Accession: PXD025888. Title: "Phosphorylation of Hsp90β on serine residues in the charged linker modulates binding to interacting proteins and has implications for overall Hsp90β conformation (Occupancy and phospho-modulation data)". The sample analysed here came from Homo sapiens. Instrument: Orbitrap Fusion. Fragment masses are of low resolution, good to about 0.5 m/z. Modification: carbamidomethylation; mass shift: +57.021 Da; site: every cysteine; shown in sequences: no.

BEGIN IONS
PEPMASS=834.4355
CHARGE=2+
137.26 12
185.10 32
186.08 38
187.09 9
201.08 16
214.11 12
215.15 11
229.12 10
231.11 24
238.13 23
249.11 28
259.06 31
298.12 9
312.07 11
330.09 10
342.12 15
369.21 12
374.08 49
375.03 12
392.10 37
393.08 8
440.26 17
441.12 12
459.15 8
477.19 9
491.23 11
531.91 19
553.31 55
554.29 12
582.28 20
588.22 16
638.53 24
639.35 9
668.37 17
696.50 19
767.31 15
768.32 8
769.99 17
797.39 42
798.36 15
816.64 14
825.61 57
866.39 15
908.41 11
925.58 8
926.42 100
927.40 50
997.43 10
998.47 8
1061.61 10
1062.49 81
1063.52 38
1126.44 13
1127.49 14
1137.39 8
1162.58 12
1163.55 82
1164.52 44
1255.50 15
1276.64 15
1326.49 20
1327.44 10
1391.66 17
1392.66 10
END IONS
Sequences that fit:
1. EFDLTK[+8.0142]EEDLAALR[+10.0083] (high)
Molecular formula: C60[13C]12H116N12[15N]6O26; Calculated mass: 1666.8533 Da; Precursor mass error: +1.9 ppm; Explained intensity: 69%; Bond coverage: 13 of 13; Protein match: Dynamin-like GTPase OPA1, mitochondrial (OPA1, O60313); Protein's organism: Homo sapiens; Measured neutral mass: 1666.856 Da; Order not fixed by the main ion series: none
Fragment ions: y1+ (185.10) | y2+ (298.12) | y3+ (369.21) | y4+ (440.26) | y5+ (553.31) | y6+ (668.37) | y7+ (797.39) | y8+ (926.42) | y9+ (1062.49) | y9++ (531.91) | y10+ (1163.55) | y10++ (582.28) | y11+ (1276.64) | y12+ (1391.66) | y12++ (696.50) | y13++ (769.99) | b3+ (392.10) | y8-H2O+ (908.41) | b2-H2O+ (259.06) | b3-H2O+ (374.08) | b5-H2O+ (588.22) | a2+ (249.11) | a4+ (477.19) | parent-H2O++ (825.61) | b3-H2O+ 13C (375.03) | b3+ 13C (393.08) | y5+ 13C (554.29) | y7+ 13C (798.36) | y8+ 13C (927.40) | y9+ 13C (1063.52) | y10+ 13C (1164.52) | y12+ 13C (1392.66)